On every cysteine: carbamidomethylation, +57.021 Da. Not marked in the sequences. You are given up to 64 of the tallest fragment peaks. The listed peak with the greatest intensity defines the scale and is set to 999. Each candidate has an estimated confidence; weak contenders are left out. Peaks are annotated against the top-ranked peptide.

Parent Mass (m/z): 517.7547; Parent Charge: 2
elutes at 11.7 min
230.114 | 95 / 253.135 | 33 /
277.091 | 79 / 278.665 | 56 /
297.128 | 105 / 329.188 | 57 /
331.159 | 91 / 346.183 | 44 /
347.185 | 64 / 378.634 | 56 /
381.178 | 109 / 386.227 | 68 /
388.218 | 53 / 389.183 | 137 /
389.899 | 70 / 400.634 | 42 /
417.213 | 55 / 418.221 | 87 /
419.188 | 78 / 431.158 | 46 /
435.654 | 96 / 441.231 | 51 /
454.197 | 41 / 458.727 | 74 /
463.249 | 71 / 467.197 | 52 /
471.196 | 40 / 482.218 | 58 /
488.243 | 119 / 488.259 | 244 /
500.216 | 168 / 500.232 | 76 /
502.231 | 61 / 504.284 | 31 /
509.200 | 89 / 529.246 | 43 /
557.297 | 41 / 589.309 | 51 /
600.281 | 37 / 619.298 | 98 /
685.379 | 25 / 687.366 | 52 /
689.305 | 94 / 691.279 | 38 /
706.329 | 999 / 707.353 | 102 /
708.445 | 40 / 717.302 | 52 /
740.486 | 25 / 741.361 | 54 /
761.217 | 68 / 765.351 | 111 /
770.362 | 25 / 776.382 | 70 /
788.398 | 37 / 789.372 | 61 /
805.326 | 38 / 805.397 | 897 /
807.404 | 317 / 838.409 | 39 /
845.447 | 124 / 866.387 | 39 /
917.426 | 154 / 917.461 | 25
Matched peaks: y_7 (706.329) | y_8 (805.397) | y_5 (488.259) | internal VSMA (389.183) | y_6 (619.298) | b_2 (230.114) | y_7-NH3 (689.305) | y_9-NH3++ (458.727) | b_3 (329.188) | y_4 (417.213) | y_3 (346.183) | b_5-H2O (529.246) | b_6-H2O (600.281)
What it could be:
* TQVSMAANGR (0.99)
Error: -2.5 ppm
Matched intensity: 45%
Bonds covered: 6 of 9
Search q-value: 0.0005
Order not shown by the fragments: T1-Q2, N8-R10

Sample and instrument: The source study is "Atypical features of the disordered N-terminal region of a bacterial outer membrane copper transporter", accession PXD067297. In terms of species, the sample is from Caulobacter vibrioides NA1000. Recorded for this sample: strain: NA1000; medium: PYE. enzyme=trypsin. The experiment used timsTOF Pro as its mass spectrometer.